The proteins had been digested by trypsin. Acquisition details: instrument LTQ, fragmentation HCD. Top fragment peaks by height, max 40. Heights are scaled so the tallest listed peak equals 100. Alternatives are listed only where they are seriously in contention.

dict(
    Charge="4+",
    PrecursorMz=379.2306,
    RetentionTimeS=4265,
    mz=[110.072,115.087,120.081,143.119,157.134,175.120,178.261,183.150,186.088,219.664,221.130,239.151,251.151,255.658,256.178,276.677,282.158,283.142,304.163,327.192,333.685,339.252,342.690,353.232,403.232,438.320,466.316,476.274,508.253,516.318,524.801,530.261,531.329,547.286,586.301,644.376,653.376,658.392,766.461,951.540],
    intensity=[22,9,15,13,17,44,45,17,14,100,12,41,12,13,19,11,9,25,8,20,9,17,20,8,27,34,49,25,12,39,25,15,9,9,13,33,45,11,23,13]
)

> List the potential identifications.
{"VRPLPGQLHIVER": "99%"}

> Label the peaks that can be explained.
* 175.12 = y1
* 304.16 = y2
* 403.23 = y3
* 516.32 = y4
* 653.38 = y5
* 327.19 = y5++
* 766.46 = y6
* 951.54 = y8
* 476.27 = y8++
* 524.80 = y9++
* 256.18 = b2
* 353.23 = b3
* 466.32 = b4
* 239.15 = b2-NH3
* 438.32 = a4
* 186.09 = int GQ
* 251.15 = int LH
* 283.14 = int PGQ
* 110.07 = immonium H

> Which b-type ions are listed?
b2, b3 and b4.

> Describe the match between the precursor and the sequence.
Theoretical m/z 379.2295; mass error +2.9 ppm.

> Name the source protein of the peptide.
Probable transcriptional regulator protein, AsnC family (RHE_CH00328, Q2KDD6), residues 76 to 88.